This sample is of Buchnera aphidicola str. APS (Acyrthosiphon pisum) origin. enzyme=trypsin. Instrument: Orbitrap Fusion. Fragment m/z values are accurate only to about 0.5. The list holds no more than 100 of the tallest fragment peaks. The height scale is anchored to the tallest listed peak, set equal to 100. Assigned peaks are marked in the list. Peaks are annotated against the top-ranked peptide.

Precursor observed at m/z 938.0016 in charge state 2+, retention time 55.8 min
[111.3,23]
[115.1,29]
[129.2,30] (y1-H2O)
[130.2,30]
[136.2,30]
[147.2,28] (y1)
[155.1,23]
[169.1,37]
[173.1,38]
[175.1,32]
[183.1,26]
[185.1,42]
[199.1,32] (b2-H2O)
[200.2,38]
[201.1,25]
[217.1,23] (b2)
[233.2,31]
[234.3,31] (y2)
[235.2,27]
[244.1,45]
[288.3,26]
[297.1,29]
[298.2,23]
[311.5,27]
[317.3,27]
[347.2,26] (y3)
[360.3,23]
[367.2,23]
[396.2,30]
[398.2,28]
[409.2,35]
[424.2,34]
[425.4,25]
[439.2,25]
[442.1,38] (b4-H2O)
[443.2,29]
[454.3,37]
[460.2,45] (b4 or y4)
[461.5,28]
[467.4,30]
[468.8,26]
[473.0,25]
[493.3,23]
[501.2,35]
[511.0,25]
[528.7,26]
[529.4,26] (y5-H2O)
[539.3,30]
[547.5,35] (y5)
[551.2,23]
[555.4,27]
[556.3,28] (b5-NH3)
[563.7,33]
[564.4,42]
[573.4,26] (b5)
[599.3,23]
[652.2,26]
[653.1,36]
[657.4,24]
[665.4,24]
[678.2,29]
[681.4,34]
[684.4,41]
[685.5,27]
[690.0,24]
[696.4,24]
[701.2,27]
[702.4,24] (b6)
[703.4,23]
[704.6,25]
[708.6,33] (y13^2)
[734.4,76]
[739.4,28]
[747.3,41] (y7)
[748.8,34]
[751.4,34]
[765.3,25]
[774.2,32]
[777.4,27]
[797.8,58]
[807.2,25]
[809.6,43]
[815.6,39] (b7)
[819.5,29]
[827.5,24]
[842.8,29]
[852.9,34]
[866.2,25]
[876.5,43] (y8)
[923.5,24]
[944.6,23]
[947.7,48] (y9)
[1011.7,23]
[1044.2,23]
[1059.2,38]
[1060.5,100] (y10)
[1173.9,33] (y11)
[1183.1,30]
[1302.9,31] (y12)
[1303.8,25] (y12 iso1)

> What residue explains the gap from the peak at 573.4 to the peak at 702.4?
Measured gap 129.0 versus residue mass 129.0: a match to glutamate (E).

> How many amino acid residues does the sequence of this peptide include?
Peptide length = 17 residues.

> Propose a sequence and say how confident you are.
ESENIELLAESLSIISK
Confidence: secure, 98%